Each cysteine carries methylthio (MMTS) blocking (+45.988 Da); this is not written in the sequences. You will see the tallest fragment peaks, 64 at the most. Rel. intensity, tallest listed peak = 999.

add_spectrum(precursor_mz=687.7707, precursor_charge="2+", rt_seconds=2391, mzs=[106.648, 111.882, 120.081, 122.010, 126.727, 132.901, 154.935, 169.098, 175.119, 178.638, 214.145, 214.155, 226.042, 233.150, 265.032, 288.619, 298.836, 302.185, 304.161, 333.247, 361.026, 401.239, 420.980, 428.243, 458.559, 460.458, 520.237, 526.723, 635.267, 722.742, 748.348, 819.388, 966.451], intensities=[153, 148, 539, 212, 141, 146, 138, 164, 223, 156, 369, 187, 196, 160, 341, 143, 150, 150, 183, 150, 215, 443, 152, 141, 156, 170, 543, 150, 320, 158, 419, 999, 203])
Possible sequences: {"CDSGFALDSEER": 0.99}
Modified residues: only the fixed ones
Elemental formula: C54H83N15O23S2
Backbone bonds with an ion: 8 of 11
Source protein: Fibrillin-1 (Fbn1, Q61554)
Residues: 1057-1068
Species: Mus musculus
Observed mass: 1373.527 Da
Order not shown by the fragments: C1-D2, S3-G4, S9-E10
Fragment ions: [(819.388, "y7+"), (520.237, "y4+"), (120.081, "F immonium"), (748.348, "y6+"), (265.032, "b2+"), (635.267, "y5+"), (175.119, "y1+"), (122.010, "a1+"), (966.451, "y8+"), (304.161, "y2+")]

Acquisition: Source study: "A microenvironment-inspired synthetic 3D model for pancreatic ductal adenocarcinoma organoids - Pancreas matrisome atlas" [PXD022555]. The sample was obtained from Mus musculus. Sample details: strain: C57BL/6; material: pancreas; health: normal; extract: extracellular matrix proteins. Protein digestion was performed with trypsin. Instrument: Q Exactive HF-X.